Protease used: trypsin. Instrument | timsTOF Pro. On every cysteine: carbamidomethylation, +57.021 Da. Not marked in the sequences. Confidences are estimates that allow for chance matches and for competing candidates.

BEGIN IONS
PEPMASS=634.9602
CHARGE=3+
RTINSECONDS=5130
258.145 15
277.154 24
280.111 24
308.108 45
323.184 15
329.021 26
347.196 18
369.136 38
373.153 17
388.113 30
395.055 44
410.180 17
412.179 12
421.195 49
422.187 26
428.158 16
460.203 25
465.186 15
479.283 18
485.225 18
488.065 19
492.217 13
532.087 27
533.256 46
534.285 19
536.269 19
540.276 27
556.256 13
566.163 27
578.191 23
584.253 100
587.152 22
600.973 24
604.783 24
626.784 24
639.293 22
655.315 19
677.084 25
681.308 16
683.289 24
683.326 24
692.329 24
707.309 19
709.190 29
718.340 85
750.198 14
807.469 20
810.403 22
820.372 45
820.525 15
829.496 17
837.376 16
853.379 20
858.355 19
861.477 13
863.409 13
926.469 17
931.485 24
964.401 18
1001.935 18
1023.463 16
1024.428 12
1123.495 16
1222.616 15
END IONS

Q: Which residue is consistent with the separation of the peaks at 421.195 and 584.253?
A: Subtraction gives 163.058, which matches the residue mass of tyrosine (Y) (163.063).

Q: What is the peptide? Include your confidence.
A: CFLYVPTAMTWADAEK, probability 0.99

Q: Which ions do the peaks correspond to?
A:
- 258.145: y2-H2O
- 280.111: a2
- 308.108: b2
- 347.196: y3
- 373.153: int WAD
- 421.195: b3
- 533.256: y5
- 556.256: a4
- 584.253: b4
- 683.326: b5
- 820.372: y7
- 863.409: b7-H2O
- 1123.495: y10

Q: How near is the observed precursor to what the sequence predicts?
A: Expected m/z 634.9637; deviation -5.5 ppm.

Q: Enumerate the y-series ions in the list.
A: y3, y5, y7 and y10.

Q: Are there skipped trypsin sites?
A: There are none.